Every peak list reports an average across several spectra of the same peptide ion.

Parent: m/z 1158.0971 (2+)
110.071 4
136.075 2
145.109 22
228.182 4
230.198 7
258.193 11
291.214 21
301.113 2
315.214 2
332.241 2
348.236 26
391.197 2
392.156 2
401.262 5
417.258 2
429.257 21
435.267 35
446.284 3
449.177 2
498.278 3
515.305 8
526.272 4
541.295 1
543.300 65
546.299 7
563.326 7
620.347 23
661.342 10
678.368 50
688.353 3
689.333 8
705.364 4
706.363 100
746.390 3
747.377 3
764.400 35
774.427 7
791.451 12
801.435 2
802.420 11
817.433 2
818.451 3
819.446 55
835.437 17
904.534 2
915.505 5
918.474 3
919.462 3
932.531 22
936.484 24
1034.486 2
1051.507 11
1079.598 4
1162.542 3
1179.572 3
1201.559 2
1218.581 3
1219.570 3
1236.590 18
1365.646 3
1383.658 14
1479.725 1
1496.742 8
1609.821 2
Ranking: {"(itraq4)-LGNNYIIFGQDTAGSGQSGK(itraq4)": "99%"}
Modified residues: an iTRAQ 4-plex tag on the N-terminus and an iTRAQ 4-plex tag on K20; Molecular formula: C95[13C]6H159N27[15N]2O33; Share of listed intensity explained: 94%; Backbone bonds with an ion: 18 of 19; Protein's organism: Plasmodium falciparum; Order not fixed by the main ion series: G14-S15
What each peak is:
110.071 4 ?
136.075 2 Imm-Y
145.109 22 whole tag
228.182 4 ?
230.198 7 a1
258.193 11 b1
291.214 21 y1
301.113 2 int. GQD
315.214 2 b2
332.241 2 ?
348.236 26 y2
391.197 2 int. NYI
392.156 2 int. NNY
401.262 5 a3
417.258 2 y3-H2O
429.257 21 b3
435.267 35 y3
446.284 3 ?
449.177 2 int. GNNY
498.278 3 ?
515.305 8 a4
526.272 4 ?
541.295 1 ?
543.300 65 b4
546.299 7 y4-NH3
563.326 7 y4
620.347 23 y5
661.342 10 ?
678.368 50 a5
688.353 3 b5-H2O
689.333 8 b5-NH3
705.364 4 ?
706.363 100 b5
746.390 3 y7-H2O
747.377 3 y7-NH3
764.400 35 y7
774.427 7 ?
791.451 12 a6
801.435 2 b6-H2O
802.420 11 b6-NH3
817.433 2 y8-H2O
818.451 3 ?
819.446 55 b6
835.437 17 y8
904.534 2 a7
915.505 5 b7-NH3
918.474 3 y9-H2O
919.462 3 y9-NH3
932.531 22 b7
936.484 24 y9
1034.486 2 y10-NH3
1051.507 11 y10
1079.598 4 b8
1162.542 3 y11-NH3
1179.572 3 y11
1201.559 2 ?
1218.581 3 y12-H2O
1219.570 3 y12-NH3
1236.590 18 y12
1365.646 3 y13-H2O
1383.658 14 y13
1479.725 1 y14-NH3
1496.742 8 y14
1609.821 2 y15

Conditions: The sample under study is from Plasmodium falciparum. Fragmentation mode: HCD.